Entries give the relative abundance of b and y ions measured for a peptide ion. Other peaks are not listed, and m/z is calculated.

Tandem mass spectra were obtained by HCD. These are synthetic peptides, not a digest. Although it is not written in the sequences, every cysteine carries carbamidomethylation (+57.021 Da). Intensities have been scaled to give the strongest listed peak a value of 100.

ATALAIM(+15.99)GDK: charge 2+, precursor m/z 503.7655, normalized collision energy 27
147.113 2 y1
173.092 38 b2
244.129 12 b3
319.161 9 y3
325.663 2 y6^2
357.213 11 b4
382.205 8 y7^2
417.723 8 y8^2
428.250 7 b5
466.197 16 y4
468.247 6 y9^2
541.334 1 b6
579.281 40 y5
650.318 100 y6
763.402 54 y7
834.439 75 y8
935.487 3 y9

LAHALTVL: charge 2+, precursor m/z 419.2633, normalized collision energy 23
132.102 100 y1
231.170 15 y2
304.182 4 b6^2
322.187 6 b3
353.716 4 b7^2
393.224 10 b4
506.309 17 b5
607.356 67 b6
706.425 48 b7

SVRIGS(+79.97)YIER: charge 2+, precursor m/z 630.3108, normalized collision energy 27
175.119 100 y1
187.108 10 b2
304.162 42 y2
343.209 36 b3
417.246 14 y3
456.293 27 b4
537.261 34 y8^2
580.309 99 y4
804.329 10 y6
917.413 20 y7
956.460 27 b8
1085.503 39 b9

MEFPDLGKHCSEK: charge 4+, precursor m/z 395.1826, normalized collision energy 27
147.113 20 y1
261.090 34 b2
262.113 1 y4^2
282.469 2 y7^3
320.164 14 y8^3
330.642 11 y5^2
363.187 6 y3
390.857 84 y10^3
394.690 3 y6^2
408.159 18 b3
423.200 68 y7^2
439.880 14 y11^3
479.742 42 y8^2
505.212 4 b4
523.218 18 y4
528.253 6 b9^2
537.256 37 y9^2
585.782 100 y10^2
620.238 4 b5
659.316 2 y11^2
660.277 27 y5
788.372 2 y6
845.393 10 y7
958.477 4 y8
1073.504 2 y9

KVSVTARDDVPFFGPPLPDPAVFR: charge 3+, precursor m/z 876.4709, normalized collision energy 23
536.293 6 b10^2
554.811 100 y10^2
583.322 12 y11^2
589.346 35 y5
658.354 18 b12^2
731.888 35 b13^2
760.399 47 b14^2
778.917 24 y14^2
801.425 29 y7
808.925 24 b15^2
913.994 24 b17^2
914.509 18 y8
1011.562 24 y9
1020.033 18 b19^2
1071.579 12 b10
1108.615 18 y10
1165.636 18 y11
1200.621 6 y22^2

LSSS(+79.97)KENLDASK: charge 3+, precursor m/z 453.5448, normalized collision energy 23
147.113 4 y1
201.123 18 b2
234.145 2 y2
305.182 6 y3
413.671 3 b7^2
420.209 13 y4
452.740 2 y8^2
527.726 2 b9^2
533.293 5 y5
536.240 5 y9^2
579.756 16 y10^2
623.272 100 y11^2
647.336 3 y6
776.378 2 y7
826.334 3 b7